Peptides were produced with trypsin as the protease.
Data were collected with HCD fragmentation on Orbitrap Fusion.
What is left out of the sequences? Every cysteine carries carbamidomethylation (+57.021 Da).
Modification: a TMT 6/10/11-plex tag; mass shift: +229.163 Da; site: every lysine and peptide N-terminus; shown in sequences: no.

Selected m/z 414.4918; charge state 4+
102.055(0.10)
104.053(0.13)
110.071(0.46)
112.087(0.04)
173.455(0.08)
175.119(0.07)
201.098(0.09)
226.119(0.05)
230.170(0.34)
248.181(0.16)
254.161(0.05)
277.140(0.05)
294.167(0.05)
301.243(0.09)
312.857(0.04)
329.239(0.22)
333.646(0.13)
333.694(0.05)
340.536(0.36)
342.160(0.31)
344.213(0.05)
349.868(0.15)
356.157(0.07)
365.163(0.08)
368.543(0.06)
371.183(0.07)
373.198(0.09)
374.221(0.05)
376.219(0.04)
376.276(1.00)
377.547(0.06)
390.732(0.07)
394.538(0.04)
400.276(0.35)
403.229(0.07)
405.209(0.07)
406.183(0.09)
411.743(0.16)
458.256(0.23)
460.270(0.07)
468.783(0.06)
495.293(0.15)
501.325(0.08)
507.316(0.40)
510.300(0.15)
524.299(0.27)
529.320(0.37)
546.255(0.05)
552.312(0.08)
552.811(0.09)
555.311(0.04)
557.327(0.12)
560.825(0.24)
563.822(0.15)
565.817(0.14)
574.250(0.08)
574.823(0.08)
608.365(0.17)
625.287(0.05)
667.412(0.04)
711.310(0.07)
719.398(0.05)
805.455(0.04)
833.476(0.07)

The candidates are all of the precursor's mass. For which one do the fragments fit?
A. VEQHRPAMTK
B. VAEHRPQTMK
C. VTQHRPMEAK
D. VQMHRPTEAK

The answer is B, VAEHRPQTMK.

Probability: 99%
Fragment annotation: y1 376.276 | H immonium 110.071 | y2 507.316 | b3 529.320 | b2 400.276 | intact tag 230.170 | b7 2+ 524.299 | b1 329.239 | y3 608.365 | b5 2+ 411.743 | y7 2+ 563.822 | y6 2+ 495.293 | b7 3+ 349.868 | b8-H2O 2+ 565.817 | M immonium 104.053 | E immonium 102.055 | a1 301.243 | a3 501.325 | b8 2+ 574.823 | b5-NH3 2+ 403.229 | y5 833.476 | b6 2+ 460.270 | internal PQ 226.119 | internal HR 294.167 | b4 2+ 333.694 | y4-NH3 719.398 | y2 2+ 254.161 | R-NH3 immonium 112.087 | b5-NH3 805.455 | y7 3+ 376.219 | y7-NH3 2+ 555.311